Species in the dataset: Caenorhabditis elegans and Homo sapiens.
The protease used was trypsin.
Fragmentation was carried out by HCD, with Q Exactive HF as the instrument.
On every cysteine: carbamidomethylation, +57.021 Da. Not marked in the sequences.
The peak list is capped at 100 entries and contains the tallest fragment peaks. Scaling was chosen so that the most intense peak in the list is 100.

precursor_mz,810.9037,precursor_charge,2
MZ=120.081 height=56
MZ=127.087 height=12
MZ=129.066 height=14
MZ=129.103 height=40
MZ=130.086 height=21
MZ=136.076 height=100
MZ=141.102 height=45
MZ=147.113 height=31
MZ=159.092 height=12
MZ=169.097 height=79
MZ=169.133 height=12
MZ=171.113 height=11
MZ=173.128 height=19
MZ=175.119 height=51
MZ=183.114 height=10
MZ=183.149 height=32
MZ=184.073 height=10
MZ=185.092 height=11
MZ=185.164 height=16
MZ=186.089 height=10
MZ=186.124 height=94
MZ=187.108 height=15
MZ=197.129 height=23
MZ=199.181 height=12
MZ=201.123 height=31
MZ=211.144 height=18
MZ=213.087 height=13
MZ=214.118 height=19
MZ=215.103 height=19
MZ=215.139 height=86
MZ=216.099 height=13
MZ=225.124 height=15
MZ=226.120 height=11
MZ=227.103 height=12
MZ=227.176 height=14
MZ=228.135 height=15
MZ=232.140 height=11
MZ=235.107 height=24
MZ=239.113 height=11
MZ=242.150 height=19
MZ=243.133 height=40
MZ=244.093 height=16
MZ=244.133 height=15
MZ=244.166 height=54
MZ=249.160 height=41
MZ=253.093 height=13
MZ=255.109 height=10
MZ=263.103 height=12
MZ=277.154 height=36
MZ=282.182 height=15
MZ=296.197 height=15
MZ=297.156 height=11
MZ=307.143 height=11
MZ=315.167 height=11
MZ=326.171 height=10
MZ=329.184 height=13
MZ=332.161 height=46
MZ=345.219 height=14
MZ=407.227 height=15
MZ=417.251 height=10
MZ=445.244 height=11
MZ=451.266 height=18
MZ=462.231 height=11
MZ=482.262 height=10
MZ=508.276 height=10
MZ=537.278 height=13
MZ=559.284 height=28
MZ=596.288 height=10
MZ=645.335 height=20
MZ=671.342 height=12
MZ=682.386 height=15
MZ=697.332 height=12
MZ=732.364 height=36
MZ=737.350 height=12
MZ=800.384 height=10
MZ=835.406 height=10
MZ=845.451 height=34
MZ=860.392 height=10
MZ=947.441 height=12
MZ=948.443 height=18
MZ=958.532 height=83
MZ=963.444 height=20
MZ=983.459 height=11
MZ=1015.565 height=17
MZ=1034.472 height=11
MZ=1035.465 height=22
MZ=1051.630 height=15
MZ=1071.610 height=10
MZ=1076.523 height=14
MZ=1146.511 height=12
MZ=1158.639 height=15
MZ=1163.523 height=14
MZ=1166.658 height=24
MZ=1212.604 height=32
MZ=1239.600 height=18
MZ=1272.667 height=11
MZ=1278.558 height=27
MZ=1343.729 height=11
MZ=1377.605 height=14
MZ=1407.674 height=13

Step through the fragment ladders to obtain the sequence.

Charge 2+ and m/z 810.9037 put the neutral mass of the precursor at 1619.793 Da.

y series, C-terminal end first, starting from the mass of water plus a proton (19.018):
y1 147.113: +128.095 = K
y2 244.166: +97.053 = P
y3 407.227: +163.061 = Y
y4 508.276: +101.049 = T
y5 671.342: +163.066 = Y
y6 800.384: +129.042 = E
y7 963.444: +163.060 = Y
y8 1076.523: +113.079 = L/I
y9 1239.600: +163.077 = Y
y11 1407.674: +168.074 = a gap (could be A + P, in either order)
Last y ion to whole peptide (MH+): 213.13 = a gap (could be G + R, or N + V, in either order)

From these steps alone: <213.13><168.074>YLYEYTYPK. Leu and Ile weigh the same, so both are written L.

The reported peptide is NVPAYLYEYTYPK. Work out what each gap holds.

213.13 = NV (calculated 213.111)
168.074 = PA (calculated 168.090)
Peptide mass: 1619.787 Da (calculated).

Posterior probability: 0.99
Peak identities:
  129.10 y1-18
  130.09 y1-17
  136.08 Y immonium
  147.11 y1
  186.12 a2
  214.12 b2
  244.17 y2
  407.23 y3
  508.28 y4
  671.34 y5
  800.38 y6
  963.44 y7
  1076.52 y8
  1239.60 y9
  1407.67 y11